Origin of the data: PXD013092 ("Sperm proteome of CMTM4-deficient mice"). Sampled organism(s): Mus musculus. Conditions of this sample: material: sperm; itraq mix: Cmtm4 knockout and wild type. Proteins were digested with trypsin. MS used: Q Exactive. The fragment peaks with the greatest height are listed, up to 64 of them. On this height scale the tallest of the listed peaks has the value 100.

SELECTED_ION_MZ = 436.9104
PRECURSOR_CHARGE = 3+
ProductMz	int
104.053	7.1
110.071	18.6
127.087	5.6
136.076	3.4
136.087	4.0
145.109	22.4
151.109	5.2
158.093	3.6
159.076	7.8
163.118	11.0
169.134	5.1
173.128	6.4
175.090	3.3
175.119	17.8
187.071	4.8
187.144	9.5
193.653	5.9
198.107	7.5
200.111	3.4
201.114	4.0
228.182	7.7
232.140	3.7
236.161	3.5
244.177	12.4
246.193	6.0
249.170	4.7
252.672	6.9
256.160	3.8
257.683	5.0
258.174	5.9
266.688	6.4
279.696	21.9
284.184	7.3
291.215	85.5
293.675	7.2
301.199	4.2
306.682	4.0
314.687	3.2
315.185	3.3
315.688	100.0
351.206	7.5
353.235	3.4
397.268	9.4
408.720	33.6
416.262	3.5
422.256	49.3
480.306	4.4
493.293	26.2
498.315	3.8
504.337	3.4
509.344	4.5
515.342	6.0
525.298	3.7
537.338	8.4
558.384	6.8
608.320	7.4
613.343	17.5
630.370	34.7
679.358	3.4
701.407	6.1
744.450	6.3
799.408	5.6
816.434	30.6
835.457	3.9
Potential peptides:
  [iTRAQ4plex]-RLTDADAMK[iTRAQ4plex] | firm, 99%
Modifications: an iTRAQ 4-plex tag on the N-terminus and an iTRAQ 4-plex tag on K9
Theoretical neutral mass: 1307.7111 Da
Precursor error: -1.3 ppm
Bonds covered: 7 of 8
Protein's organism: Mus musculus
Residues the ladder does not order: L2-T3
Peaks accounted for:
| m/z | ion |
|---|---|
| 291.215 | y1+ |
| 422.256 | y2+ |
| 493.293 | y3+ |
| 608.320 | y4+ |
| 679.358 | y5+ |
| 151.109 | b1++ |
| 515.342 | b3+ |
| 258.174 | b3++ |
| 630.370 | b4+ |
| 315.688 | b4++ |
| 701.407 | b5+ |
| 351.206 | b5++ |
| 816.434 | b6+ |
| 408.720 | b6++ |
| 397.268 | b2-NH3+ |
| 498.315 | b3-NH3+ |
| 249.170 | b3-H2O++ |
| 613.343 | b4-NH3+ |
| 306.682 | b4-H2O++ |
| 799.408 | b6-NH3+ |
| 159.076 | DA-CO internal |
| 187.071 | DA internal |
| 104.053 | Imm-M |
| 145.109 | intact tag |